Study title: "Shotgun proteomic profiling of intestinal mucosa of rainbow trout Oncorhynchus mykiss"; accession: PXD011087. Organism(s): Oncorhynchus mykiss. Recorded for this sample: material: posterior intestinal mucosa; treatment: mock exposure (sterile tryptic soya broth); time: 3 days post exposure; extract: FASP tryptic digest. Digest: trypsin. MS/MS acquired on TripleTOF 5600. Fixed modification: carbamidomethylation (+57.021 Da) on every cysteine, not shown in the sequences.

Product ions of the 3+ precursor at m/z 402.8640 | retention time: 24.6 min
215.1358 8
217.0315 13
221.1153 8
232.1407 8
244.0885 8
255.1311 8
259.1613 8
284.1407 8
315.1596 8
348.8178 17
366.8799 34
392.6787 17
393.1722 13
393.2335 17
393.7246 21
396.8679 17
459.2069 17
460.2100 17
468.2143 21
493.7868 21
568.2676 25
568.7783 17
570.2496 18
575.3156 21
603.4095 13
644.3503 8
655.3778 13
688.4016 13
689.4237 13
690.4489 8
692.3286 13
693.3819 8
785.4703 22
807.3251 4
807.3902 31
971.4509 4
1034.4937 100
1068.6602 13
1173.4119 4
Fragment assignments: 396.8679 [precursor-H2O+++]; 459.2069 [y7-H2O++]; 468.2143 [y7++]; 568.2676 [y9++]; 692.3286 [y5]; 1034.4937 [y8]
Proposed sequence: ATVQDMEKER (good)
Modified residues: none; Molecular formula: C48H83N15O19S; Calculated monoisotopic mass: 1205.5710 Da; Mass error: -0.7 ppm; Explained intensity: 30%; Bond coverage: 4 of 9; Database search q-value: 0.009; Order taken from the database: Q4-D5, M6-R10